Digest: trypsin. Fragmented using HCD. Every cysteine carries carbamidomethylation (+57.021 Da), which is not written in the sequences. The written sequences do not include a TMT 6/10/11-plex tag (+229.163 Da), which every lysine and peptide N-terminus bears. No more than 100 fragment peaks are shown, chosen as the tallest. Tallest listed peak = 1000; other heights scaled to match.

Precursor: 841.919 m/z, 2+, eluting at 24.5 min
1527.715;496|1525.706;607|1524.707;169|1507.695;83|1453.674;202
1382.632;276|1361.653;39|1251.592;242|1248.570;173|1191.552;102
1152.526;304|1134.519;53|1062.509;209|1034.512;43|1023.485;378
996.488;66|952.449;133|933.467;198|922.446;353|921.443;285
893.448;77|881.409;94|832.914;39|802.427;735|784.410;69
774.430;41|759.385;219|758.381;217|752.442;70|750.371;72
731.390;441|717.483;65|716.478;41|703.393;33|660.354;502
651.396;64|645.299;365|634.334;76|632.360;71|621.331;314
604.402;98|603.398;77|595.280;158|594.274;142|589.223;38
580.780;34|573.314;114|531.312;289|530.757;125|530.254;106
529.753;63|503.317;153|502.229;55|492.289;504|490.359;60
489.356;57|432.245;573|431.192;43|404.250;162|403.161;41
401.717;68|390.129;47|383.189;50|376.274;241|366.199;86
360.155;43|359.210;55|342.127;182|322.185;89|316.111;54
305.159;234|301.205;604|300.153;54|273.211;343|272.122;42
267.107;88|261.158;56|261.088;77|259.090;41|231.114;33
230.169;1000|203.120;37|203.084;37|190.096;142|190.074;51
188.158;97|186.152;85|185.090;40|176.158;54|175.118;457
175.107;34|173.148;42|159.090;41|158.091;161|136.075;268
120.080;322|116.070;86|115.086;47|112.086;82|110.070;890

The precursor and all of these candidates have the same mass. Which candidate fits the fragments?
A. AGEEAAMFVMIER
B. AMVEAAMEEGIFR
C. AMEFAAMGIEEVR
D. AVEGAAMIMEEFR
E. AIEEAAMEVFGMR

B
Totals of matched b and y ions: 5 for A, 22 for B, 5 for C, 5 for D and 3 for E.

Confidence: confident
Peak assignments:
175.118,y_1
322.185,y_2
492.289,y_4
621.331,y_5
750.371,y_6
881.409,y_7
952.449,y_8
1023.485,y_9
1152.526,y_10
1251.592,y_11
1382.632,y_12
301.205,b_1
432.245,b_2
531.312,b_3
660.354,b_4
731.390,b_5
802.427,b_6
933.467,b_7
1062.509,b_8
1191.552,b_9
1248.570,b_10
1361.653,b_11
158.091,y_1-17
305.159,y_2-17
1134.519,y_10-18
784.410,b_6-18
273.211,a_1
404.250,a_2
503.317,a_3
632.360,a_4
703.393,a_5
774.430,a_6
1034.512,a_8
832.914,parent-18(2+)
203.084,int(AM)
203.120,int(MV-28)
231.114,int(MV)
259.090,int(EE)
261.088,int(ME)
261.158,int(IF)
272.122,int(EAA)
300.153,int(VEA)
316.111,int(EEG)
360.155,int(MVE)
390.129,int(MEE)
403.161,int(EAAM)
431.192,int(MVEA)
112.086,immonium R-17
120.080,immonium F
230.169,cleaved tag